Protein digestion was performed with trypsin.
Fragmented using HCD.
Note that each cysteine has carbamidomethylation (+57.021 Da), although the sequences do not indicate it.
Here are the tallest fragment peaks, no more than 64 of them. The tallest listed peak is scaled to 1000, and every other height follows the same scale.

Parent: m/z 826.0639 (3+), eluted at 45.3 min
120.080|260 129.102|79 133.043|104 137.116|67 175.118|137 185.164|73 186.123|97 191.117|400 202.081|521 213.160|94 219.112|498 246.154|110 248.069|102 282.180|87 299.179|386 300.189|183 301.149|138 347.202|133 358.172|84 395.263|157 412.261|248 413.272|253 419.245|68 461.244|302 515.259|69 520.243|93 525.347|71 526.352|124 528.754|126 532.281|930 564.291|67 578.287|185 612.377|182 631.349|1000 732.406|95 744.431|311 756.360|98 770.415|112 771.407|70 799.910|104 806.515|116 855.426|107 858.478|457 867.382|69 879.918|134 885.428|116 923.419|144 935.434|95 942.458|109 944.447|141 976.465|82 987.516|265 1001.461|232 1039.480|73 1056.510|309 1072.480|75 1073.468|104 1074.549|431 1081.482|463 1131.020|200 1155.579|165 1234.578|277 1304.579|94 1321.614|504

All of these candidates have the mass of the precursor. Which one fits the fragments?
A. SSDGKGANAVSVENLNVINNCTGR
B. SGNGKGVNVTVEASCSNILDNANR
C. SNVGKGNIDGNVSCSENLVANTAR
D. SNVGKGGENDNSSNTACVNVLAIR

Result: C, SNVGKGNIDGNVSCSENLVANTAR.

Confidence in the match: 0.99
Identified fragments:
  133.043 imm C(cam)
  175.118 y1
  185.164 internal LV-CO
  186.123 internal GK
  202.081 b2
  213.160 internal LV
  246.154 y2
  248.069 internal SC
  301.149 b3
  347.202 y3
  358.172 b4
  461.244 y4
  515.259 y5-NH3
  520.243 b11-NH3^2+
  528.754 b11^2+
  532.281 y5
  578.287 b12^2+
  631.349 y6
  744.431 y7
  770.415 b8
  858.478 y8
  923.419 b18^2+
  942.458 b10
  987.516 y9
  1039.480 b11-NH3
  1056.510 b11
  1074.549 y10
  1155.579 b12
  1234.578 y11
  1304.579 y12-NH3
  1321.614 y12